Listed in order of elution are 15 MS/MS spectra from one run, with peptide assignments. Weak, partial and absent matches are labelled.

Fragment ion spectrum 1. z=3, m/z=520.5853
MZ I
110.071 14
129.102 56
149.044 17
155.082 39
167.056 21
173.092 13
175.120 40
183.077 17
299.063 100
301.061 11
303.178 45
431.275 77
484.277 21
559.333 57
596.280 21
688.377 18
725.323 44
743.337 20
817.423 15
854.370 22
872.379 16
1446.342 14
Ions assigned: 175.120 (y1 +R) | 303.178 (y2 +Q) | 431.275 (y3 +K) | 559.333 (y4 +Q) | 688.377 (y5 +E) | 817.423 (y6 +E) | 743.337 (b6) | 872.379 (b7 +E) | 183.077 (b2-H2O) | 596.280 (b5-H2O) | 725.323 (b6-H2O) | 854.370 (b7-H2O) | 173.092 (a2)
Match: EAERQEEEQKQR (0.99)

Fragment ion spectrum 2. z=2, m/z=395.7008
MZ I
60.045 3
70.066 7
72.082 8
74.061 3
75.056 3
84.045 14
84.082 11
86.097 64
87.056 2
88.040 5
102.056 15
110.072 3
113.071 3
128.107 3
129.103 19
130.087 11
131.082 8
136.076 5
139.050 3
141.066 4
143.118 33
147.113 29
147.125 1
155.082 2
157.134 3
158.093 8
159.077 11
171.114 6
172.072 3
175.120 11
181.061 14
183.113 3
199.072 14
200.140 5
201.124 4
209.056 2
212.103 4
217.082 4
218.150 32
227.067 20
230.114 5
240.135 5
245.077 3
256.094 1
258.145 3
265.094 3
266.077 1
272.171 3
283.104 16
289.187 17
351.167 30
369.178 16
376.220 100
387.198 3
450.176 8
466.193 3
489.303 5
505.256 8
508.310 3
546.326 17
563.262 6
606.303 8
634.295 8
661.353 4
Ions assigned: 147.113 (y1 +K) | 218.150 (y2 +A) | 289.187 (y3 +A) | 376.220 (y4 +S) | 489.303 (y5 +I) | 546.326 (y6 +G) | 661.353 (y7 +D) | 245.077 (b2 +ED) | 129.103 (y1-H2O) | 130.087 (y1-NH3) | 200.140 (y2-H2O) | 201.124 (y2-NH3) | 227.067 (b2-H2O) | 102.056 (a1) | 217.082 (a2) | 131.082 (SA-CO internal) | 141.066 (SA-H2O internal) | 143.118 (GI-CO internal) | 159.077 (SA internal) | 171.114 (GI internal) | 212.103 (SAA-H2O internal) | 230.114 (SAA internal) | 240.135 (GIS-H2O internal) | 258.145 (GIS internal) | 60.045 (immonium S) | 84.045 (immonium E-H2O) | 84.082 (immonium K-NH3) | 86.097 (immonium L/I) | 88.040 (immonium D)
Match: EDGISAAK (0.99)

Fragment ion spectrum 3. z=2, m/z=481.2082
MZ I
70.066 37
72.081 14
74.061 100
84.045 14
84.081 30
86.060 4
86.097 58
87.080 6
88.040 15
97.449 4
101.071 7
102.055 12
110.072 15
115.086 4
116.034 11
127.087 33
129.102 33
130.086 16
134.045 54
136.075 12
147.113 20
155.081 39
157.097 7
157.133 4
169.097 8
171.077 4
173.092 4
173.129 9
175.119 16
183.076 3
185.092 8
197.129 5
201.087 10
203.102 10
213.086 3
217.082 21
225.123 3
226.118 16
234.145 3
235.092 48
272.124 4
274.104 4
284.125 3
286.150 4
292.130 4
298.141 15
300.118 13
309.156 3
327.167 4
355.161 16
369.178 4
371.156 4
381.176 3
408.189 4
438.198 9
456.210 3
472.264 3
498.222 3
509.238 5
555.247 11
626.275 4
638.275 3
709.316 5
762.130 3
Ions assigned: 134.045 (y1 +D) | 235.092 (y2 +T) | 155.081 (b2 +GP) | 226.118 (b3 +A) | 355.161 (b4 +E) | 626.275 (b7 +AEA) | 116.034 (y1-H2O) | 217.082 (y2-H2O) | 408.189 (b5-H2O) | 709.316 (b8-H2O) | 127.087 (a2) | 327.167 (a4) | 272.124 (AEA internal) | 298.141 (PAE internal) | 369.178 (PAEA internal) | 498.222 (PAEAE internal) | 70.066 (immonium P) | 74.061 (immonium T) | 84.045 (immonium E-H2O) | 88.040 (immonium D) | 102.055 (immonium E)
Match: GPAEAEATTD (0.99)

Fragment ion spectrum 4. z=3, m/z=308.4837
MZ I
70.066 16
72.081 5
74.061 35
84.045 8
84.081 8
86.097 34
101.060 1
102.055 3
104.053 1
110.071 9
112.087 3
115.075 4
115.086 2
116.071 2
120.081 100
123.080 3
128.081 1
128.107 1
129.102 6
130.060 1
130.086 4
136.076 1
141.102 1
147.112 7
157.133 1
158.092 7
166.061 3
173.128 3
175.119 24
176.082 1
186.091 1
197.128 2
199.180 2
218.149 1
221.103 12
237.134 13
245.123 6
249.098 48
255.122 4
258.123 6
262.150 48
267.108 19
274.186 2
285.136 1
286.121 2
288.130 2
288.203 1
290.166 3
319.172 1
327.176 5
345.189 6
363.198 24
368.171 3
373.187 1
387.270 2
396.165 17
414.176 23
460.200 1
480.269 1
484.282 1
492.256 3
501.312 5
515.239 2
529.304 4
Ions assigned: 175.119 (y1 +R) | 262.150 (y2 +S) | 363.198 (y3 +T) | 267.108 (b2 +EH) | 414.176 (b3 +F) | 158.092 (y1-NH3) | 245.123 (y2-NH3) | 345.189 (y3-H2O) | 492.256 (y4-H2O) | 249.098 (b2-H2O) | 396.165 (b3-H2O) | 102.055 (a1) | 285.136 (HF internal) | 74.061 (immonium T) | 84.045 (immonium E-H2O) | 110.071 (immonium H) | 112.087 (immonium R-NH3) | 120.081 (immonium F)
Match: EHFFTSR (0.95)

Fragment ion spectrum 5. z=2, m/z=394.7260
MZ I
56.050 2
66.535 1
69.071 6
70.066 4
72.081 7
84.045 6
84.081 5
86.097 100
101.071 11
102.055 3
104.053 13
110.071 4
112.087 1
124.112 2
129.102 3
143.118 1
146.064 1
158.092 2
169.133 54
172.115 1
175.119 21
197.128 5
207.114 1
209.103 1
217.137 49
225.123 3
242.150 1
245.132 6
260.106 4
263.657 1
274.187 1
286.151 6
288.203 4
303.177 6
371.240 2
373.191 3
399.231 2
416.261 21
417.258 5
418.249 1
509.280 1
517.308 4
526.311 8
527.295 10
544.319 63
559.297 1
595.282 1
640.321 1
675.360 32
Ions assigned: 175.119 (y1 +R) | 274.187 (y2 +V) | 416.261 (y4 +AA) | 544.319 (y5 +Q) | 675.360 (y6 +M) | 245.132 (b2 +LM) | 373.191 (b3 +Q) | 158.092 (y1-NH3) | 399.231 (y4-NH3) | 527.295 (y5-NH3) | 217.137 (a2) | 242.150 (AAV internal) | 260.106 (MQ internal) | 72.081 (immonium V) | 84.045 (immonium Q-NH3) | 86.097 (immonium L/I) | 101.071 (immonium Q) | 104.053 (immonium M) | 112.087 (immonium R-NH3)
Match: LMQAAVR (0.95)

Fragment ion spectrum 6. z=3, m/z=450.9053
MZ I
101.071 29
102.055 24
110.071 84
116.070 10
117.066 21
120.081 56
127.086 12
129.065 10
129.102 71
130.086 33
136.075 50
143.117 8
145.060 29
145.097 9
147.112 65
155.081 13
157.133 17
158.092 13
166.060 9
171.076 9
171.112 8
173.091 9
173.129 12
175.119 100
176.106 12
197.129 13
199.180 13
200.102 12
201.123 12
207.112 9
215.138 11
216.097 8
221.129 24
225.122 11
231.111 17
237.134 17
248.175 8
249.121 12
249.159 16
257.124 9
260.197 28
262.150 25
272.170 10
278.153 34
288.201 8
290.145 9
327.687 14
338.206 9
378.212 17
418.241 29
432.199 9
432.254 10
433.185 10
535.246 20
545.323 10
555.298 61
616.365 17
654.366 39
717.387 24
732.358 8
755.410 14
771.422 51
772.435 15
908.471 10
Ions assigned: 147.112 (y1 +K) | 260.197 (y2 +L) | 545.323 (y5 +GVE) | 771.422 (y7 +PE) | 145.060 (b2 +SG) | 216.097 (b3 +A) | 432.199 (b9++) | 129.102 (y1-H2O) | 130.086 (y1-NH3) | 117.066 (a2) | 257.124 (GAQ internal) | 101.071 (immonium Q) | 102.055 (immonium E) | 110.071 (immonium H)
Match: SGAQVHPEGVELK (0.99)

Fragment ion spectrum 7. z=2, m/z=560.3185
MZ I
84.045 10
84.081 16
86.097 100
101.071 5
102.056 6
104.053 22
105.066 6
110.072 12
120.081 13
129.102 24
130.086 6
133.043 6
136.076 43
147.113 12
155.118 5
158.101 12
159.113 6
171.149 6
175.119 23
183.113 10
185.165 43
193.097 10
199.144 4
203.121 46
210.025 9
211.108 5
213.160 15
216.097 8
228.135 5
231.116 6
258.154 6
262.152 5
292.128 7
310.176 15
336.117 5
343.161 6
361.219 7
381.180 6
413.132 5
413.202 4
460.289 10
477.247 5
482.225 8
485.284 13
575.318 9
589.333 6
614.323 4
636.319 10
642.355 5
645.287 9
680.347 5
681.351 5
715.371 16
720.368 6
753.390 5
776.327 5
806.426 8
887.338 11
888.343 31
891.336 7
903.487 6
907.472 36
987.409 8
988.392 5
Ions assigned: 147.113 (y1 +K) | 636.319 (y6) | 806.426 (y8 +GL) | 907.472 (y9 +T) | 213.160 (b2 +IV) | 129.102 (y1-H2O) | 130.086 (y1-NH3) | 185.165 (a2) | 84.045 (immonium E-H2O) | 84.081 (immonium K-NH3) | 86.097 (immonium L/I) | 102.056 (immonium E)
Match: IVTGLSESSVK (0.90)

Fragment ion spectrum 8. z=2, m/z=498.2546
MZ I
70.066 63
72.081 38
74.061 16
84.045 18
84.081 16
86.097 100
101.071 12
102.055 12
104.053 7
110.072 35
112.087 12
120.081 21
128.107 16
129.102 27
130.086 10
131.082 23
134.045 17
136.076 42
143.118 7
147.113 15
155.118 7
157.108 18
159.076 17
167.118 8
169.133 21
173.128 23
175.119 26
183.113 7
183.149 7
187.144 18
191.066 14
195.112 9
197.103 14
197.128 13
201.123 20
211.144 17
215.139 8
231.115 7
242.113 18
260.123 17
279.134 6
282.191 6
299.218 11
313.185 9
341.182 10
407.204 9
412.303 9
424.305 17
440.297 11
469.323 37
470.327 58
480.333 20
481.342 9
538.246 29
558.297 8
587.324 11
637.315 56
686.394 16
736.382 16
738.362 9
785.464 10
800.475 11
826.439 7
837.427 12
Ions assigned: 175.119 (y1 +R) | 407.204 (y3 +MT) | 538.246 (y4 +M) | 637.315 (y5 +V) | 736.382 (y6 +V) | 837.427 (y7 +T) | 159.076 (b2 +SA) | 260.123 (b3 +T) | 157.108 (y1-H2O) | 242.113 (b3-H2O) | 341.182 (b4-H2O) | 131.082 (a2) | 72.081 (immonium V) | 74.061 (immonium T) | 104.053 (immonium M) | 112.087 (immonium R-NH3)
Match: SATVVMMTR (0.99)

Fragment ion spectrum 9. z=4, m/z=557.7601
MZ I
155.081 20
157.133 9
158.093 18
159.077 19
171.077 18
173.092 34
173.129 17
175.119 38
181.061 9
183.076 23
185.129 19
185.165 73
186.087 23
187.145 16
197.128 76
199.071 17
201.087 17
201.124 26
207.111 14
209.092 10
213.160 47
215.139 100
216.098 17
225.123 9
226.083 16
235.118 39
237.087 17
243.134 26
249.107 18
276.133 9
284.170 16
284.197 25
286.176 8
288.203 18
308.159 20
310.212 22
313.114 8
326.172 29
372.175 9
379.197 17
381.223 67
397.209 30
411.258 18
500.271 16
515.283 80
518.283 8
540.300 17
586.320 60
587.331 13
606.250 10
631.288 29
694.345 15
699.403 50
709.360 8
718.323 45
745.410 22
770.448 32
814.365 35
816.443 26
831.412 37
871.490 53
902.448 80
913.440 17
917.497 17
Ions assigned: 284.170 (y2 +HK) | 381.223 (y3 +P) | 518.283 (y4 +H) | 745.410 (y6 +NI) | 816.443 (y7 +A) | 917.497 (y8 +T) | 606.250 (b5) | 500.271 (y4-H2O) | 694.345 (y13-NH3++) | 199.071 (b2-H2O)
Match: ESFQNMSQNASSTANIHPHK (0.90)

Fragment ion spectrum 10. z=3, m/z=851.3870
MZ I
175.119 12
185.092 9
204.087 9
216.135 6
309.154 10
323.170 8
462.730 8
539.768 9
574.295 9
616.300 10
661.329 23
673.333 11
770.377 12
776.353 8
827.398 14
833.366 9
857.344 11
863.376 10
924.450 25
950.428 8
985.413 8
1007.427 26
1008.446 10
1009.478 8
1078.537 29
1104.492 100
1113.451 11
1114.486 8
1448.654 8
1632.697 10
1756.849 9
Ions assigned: 175.119 (y1 +R) | 574.295 (y5) | 661.329 (y6 +S) | 776.353 (y7 +D) | 863.376 (y8 +S) | 950.428 (y9 +S) | 1007.427 (y10 +G) | 1104.492 (y11 +P) | 216.135 (b2 +SK) | 616.300 (b6) | 770.377 (b8 +PG) | 1448.654 (b14) | 185.092 (PS internal)
Match: SKEPSSPGTDDVFTPGSSDSPSSQR (0.90)

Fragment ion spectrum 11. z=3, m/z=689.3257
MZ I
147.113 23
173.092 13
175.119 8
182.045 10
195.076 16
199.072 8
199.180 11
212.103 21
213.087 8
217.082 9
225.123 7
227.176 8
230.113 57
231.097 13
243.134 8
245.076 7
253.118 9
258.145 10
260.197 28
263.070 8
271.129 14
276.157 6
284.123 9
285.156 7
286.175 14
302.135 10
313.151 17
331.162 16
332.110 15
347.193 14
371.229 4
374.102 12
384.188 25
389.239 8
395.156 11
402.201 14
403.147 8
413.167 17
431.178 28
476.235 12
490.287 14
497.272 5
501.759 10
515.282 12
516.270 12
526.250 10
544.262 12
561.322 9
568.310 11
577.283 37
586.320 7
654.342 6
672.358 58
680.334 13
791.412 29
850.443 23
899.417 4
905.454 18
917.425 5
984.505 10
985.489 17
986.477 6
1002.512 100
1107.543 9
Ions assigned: 147.113 (y1 +K) | 276.157 (y2 +E) | 347.193 (y3 +A) | 476.235 (y4 +E) | 577.283 (y5 +T) | 791.412 (y7 +TL) | 905.454 (y8 +N) | 1002.512 (y9 +P) | 501.759 (y9++) | 230.113 (b2 +TQ) | 331.162 (b3 +T) | 402.201 (b4 +A) | 515.282 (b5 +I) | 586.320 (b6 +A) | 917.425 (b9 +SED) | 258.145 (y2-H2O) | 672.358 (y6-H2O) | 984.505 (y9-H2O) | 985.489 (y9-NH3) | 212.103 (b2-H2O) | 213.087 (b2-NH3) | 313.151 (b3-H2O) | 384.188 (b4-H2O) | 497.272 (b5-H2O) | 568.310 (b6-H2O) | 899.417 (b9-H2O) | 173.092 (TA internal) | 199.072 (SE-H2O internal) | 217.082 (SE internal) | 231.097 (TE internal) | 245.076 (ED internal) | 263.070 (DM(+15.99) internal) | 284.123 (TEA-H2O internal) | 286.175 (TAI internal) | 302.135 (TEA internal) | 332.110 (SED internal) | 403.147 (ASED internal) | 431.178 (TEAE internal)
Match: TQTAIASEDM(+15.99)PNTLTEAEK (0.99)

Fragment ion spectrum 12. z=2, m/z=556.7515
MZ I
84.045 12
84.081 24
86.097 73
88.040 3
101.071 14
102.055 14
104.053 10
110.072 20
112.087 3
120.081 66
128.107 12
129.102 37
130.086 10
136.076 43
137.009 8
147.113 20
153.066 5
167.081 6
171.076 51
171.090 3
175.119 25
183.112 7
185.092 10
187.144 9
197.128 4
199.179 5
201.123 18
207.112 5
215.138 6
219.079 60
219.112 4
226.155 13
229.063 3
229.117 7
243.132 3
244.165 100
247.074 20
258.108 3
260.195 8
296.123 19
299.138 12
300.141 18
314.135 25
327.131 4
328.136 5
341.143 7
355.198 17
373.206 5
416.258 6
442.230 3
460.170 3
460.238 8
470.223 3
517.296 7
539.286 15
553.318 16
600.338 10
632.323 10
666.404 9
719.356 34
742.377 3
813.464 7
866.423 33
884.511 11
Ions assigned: 147.113 (y1 +K) | 260.195 (y2 +L) | 517.296 (y4 +EQ) | 632.323 (y5 +D) | 719.356 (y6 +S) | 866.423 (y7 +F) | 247.074 (b2 +DM) | 129.102 (y1-H2O) | 130.086 (y1-NH3) | 229.063 (b2-H2O) | 88.040 (a1) | 219.079 (a2) | 460.170 (SDEQ internal) | 84.045 (immonium E-H2O) | 84.081 (immonium K-NH3) | 86.097 (immonium L/I) | 101.071 (immonium Q) | 102.055 (immonium E) | 104.053 (immonium M) | 120.081 (immonium F)
Match: DMFSDEQLK (0.99)

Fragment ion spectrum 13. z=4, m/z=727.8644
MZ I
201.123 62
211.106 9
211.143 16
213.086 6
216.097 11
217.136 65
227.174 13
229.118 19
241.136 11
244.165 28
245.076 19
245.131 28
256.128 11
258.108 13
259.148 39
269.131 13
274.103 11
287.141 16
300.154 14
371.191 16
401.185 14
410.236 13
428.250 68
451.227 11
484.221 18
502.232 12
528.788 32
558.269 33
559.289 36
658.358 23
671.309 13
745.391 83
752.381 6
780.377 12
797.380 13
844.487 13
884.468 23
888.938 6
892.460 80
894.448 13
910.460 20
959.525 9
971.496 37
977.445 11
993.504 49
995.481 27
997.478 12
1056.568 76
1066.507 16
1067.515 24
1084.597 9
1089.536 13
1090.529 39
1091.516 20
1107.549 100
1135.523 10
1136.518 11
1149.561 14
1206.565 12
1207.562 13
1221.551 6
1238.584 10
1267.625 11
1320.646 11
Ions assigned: 244.165 (y4++) | 844.487 (y7 +NKD) | 1056.568 (y9 +PD) | 528.788 (y9++) | 229.118 (b2 +EV) | 1267.625 (y21-NH3++) | 211.106 (b2-H2O) | 201.123 (a2)
Match: EVEDSKKPNC(+57.02)FELYIPDNKDQVIK (0.60)

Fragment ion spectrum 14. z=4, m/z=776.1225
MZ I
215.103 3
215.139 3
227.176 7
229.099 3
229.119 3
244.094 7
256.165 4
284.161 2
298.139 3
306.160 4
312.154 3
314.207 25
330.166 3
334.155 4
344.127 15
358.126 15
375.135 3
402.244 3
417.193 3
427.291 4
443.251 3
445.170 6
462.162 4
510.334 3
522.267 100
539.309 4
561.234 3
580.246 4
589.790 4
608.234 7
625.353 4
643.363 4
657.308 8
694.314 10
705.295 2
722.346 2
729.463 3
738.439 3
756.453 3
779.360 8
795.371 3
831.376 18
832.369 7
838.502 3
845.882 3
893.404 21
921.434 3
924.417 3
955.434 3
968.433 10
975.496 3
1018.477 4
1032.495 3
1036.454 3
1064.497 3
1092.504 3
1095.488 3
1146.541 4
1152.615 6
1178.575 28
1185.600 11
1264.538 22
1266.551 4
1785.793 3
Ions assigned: 522.267 (y4) | 694.314 (y6 +GD) | 831.376 (y7 +H) | 968.433 (y8 +H) | 1178.575 (y10 +PI) | 589.790 (y10++) | 779.360 (y13++ +DTY) | 1785.793 (y15 +PM) | 893.404 (y15++) | 314.207 (b3 +SLL) | 427.291 (b4 +L) | 643.363 (b6 +TD) | 756.453 (b7 +I) | 510.334 (b5-H2O) | 625.353 (b6-H2O) | 738.439 (b7-H2O) | 215.139 (LT internal) | 227.176 (LL internal) | 229.099 (PM internal) | 229.119 (DI internal) | 244.094 (EN internal) | 312.154 (LTD-H2O internal) | 330.166 (LTD internal) | 344.127 (PMD internal) | 375.135 (MEN internal) | 443.251 (LLTD internal) | 462.162 (SMEN internal) | 608.234 (PMDTY internal) | 657.308 (PIHHGD internal) | 705.295 (PMDTYP internal)
Match: SLLLTDISMENVPMDTYPIHHGDPSYR (0.90)

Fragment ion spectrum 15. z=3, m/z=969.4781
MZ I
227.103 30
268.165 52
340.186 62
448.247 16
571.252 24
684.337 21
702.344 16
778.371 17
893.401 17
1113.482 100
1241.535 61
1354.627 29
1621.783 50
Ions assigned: 448.247 (y4) | 778.371 (y7 +NSE) | 893.401 (y8 +D) | 1113.482 (y10 +GY) | 1241.535 (y11 +Q) | 1354.627 (y12 +I) | 1621.783 (y15 +PGL) | 702.344 (b6) | 571.252 (b5-H2O) | 684.337 (b6-H2O) | 227.103 (PE internal) | 268.165 (PGL internal) | 340.186 (LPE internal)
Match: ETLNMLLPEIMPGLIQGYDNSESSVR (0.90)

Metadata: Source species: Mus musculus. The study asks whether activated Gαo directly binds effector proteins in the brain. Gαo complexes were immunopurified from mouse brain lysates pretreated with GDP or GTPγS, with control IgG immunoprecipitations as negative controls, in triplicate, and analysed by LC-MS/MS to find proteins enriched with active Gαo. Sample details: material: whole brain lysate immunoprecipitate; treatment: anti-Gαo IP, GDP; dose: 100 µM nucleotide; extract: gel plug in-gel tryptic digest. Proteins were cut into peptides with trypsin. Instrument of acquisition: Q Exactive Plus.